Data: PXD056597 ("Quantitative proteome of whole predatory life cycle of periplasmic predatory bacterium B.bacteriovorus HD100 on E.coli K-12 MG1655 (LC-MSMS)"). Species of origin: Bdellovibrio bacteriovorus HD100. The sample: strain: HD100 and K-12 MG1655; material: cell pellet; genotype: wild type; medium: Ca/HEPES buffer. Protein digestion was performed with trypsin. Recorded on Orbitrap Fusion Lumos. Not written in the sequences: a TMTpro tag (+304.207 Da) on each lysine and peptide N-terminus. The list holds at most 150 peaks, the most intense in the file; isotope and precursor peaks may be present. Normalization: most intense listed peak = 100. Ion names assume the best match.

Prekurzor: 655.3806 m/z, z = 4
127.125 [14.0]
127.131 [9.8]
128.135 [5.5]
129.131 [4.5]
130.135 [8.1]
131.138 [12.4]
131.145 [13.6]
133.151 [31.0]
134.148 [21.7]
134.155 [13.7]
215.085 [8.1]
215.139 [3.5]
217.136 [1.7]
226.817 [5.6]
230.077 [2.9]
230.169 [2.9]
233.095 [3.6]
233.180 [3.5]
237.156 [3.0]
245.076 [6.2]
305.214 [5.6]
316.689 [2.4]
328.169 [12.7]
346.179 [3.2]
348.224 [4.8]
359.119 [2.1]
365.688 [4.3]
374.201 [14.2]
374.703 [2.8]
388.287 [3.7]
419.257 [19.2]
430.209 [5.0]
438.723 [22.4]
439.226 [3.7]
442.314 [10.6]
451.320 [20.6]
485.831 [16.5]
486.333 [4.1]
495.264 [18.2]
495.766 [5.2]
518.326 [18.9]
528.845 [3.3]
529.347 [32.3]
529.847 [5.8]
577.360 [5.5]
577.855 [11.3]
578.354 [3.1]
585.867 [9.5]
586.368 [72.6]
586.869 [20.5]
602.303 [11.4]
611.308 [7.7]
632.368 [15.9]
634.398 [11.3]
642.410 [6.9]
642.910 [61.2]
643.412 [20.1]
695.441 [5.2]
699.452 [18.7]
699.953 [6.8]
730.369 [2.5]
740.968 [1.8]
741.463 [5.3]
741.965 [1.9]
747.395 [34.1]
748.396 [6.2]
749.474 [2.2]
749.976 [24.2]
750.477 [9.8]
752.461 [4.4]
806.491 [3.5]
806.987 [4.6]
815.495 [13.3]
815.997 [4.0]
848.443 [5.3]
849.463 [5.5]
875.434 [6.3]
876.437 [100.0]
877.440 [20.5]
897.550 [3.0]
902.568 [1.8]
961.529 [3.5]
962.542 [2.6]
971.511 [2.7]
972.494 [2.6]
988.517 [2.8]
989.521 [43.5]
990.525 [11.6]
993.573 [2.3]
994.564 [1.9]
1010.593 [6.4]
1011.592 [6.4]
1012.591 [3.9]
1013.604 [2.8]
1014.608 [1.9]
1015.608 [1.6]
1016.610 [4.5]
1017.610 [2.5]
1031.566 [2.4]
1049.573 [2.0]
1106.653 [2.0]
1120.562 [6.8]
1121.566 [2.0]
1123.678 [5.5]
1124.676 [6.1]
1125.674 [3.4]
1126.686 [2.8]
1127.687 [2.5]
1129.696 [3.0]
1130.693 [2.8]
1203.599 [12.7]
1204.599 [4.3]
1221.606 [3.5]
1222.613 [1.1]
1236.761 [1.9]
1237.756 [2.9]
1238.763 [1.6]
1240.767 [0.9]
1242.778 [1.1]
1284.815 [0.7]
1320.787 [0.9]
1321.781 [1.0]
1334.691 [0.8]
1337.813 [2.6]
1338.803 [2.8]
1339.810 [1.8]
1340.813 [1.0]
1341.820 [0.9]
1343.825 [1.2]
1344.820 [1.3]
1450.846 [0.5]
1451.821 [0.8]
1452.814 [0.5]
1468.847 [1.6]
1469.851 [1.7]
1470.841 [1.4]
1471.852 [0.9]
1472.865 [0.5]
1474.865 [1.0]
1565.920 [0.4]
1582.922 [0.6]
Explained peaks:
451.320  y1 +K
442.314  y2^2+ +K
485.831  y3^2+ +S
529.347  y4^2+ +S
586.368  y5^2+ +N
1284.815  y6 +L
642.910  y6^2+
699.452  y7^2+ +L
749.976  y8^2+ +T
815.495  y9^2+ +M
419.257  b1 +N
518.326  b2 +V
632.368  b3 +N
747.395  b4 +D
876.437  b5 +E
989.521  b6 +L
1120.562  b7 +M
1221.606  b8 +T
1334.691  b9 +L
577.360  y5-H2O^2+
577.855  y5-NH3^2+
634.398  y6-NH3^2+
740.968  y8-H2O^2+
741.463  y8-NH3^2+
806.491  y9-H2O^2+
806.987  y9-NH3^2+
730.369  b4-NH3
971.511  b6-H2O
972.494  b6-NH3
1203.599  b8-H2O
848.443  a5
961.529  a6
215.085  int MT-H2O
215.139  int TL
230.077  int ND
233.095  int MT
245.076  int DE
328.169  int LMT-H2O
346.179  int LMT
359.119  int NDE
305.214  whole tag
127.125  tag reporter
127.131  tag reporter
128.135  tag reporter
129.131  tag reporter
130.135  tag reporter
131.138  tag reporter
131.145  tag reporter
133.151  tag reporter
134.148  tag reporter
134.155  tag reporter
486.333  y3^2+ iso1
529.847  y4^2+ iso1
578.354  y5-NH3^2+ iso1
586.869  y5^2+ iso1
643.412  y6^2+ iso1
699.953  y7^2+ iso1
741.965  y8-NH3^2+ iso1
748.396  b4 iso1
750.477  y8^2+ iso1
815.997  y9^2+ iso1
877.440  b5 iso1
990.525  b6 iso1
1121.566  b7 iso1
1204.599  b8-H2O iso1
1222.613  b8 iso1
Ranked matches:
  NVNDELMTLLNSSKK: 99%
Error: +0.1 ppm | Share of listed intensity explained: 76% | Cleavages seen: 14 of 14 | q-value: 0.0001 | Observed mass: 2617.493 Da